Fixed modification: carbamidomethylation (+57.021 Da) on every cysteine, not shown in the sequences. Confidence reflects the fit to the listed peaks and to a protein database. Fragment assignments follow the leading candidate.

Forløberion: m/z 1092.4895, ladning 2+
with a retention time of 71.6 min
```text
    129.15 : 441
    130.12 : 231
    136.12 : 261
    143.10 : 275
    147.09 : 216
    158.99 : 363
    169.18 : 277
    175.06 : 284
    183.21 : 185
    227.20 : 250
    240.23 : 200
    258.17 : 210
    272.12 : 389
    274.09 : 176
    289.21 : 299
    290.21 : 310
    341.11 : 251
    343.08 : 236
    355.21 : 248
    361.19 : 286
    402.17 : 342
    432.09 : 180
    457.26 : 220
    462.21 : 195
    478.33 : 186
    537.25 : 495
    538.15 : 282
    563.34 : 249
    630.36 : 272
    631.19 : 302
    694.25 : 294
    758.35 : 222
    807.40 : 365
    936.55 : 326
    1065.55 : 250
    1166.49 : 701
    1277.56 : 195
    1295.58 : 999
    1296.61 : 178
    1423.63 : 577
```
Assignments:
ion	m/z
y1 +R	175.06
y4 +AWM	563.34
y5 +M	694.25
y6 +L	807.40
y7 +E	936.55
y8 +E	1065.55
y9 +T	1166.49
y10 +E	1295.58
y11 +K	1423.63
b2 +AA	143.10
b3 +E	272.12
b4 +C	432.09
y2-NH3	289.21
y10-H2O	1277.56
Imm-W	158.99
y10 13C	1296.61
Call: AAECLSEKETEELMAWMR
Posterior probability: 0.99
Mods: only the fixed ones
Formula: C91H146N24O32S3
Explained intensity: 48%
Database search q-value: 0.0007
Protein's organism: Homo sapiens
Termini: one end was not made by the enzyme
Residues whose order the peaks leave open: L5-E7, A15-M17

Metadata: The sample material stems from Homo sapiens. Proteomic profiling of nine commonly used hepatocellular carcinoma cell lines, with each cell line's digest fractionated by high-pH reversed-phase chromatography into six fractions and analysed by data-dependent LC-MS/MS. The aim is a proteome overview of the cell lines and a spectral library for DIA quantification. The runs here are the six fractions of one replicate of the HCCLM3 cell line. Experimental condition: run type: fraction series; strain: HCCLM3; material: cultured cells; health: hepatocellular carcinoma; medium: DMEM with 10% fetal bovine serum; extract: whole-cell lysate tryptic peptides, high-pH reversed-phase fractionated; fraction: 3. Digestion was done with trypsin. Instrument: Q Exactive HF, HCD. Low-resolution MS/MS; allow 0.5 m/z on fragment masses.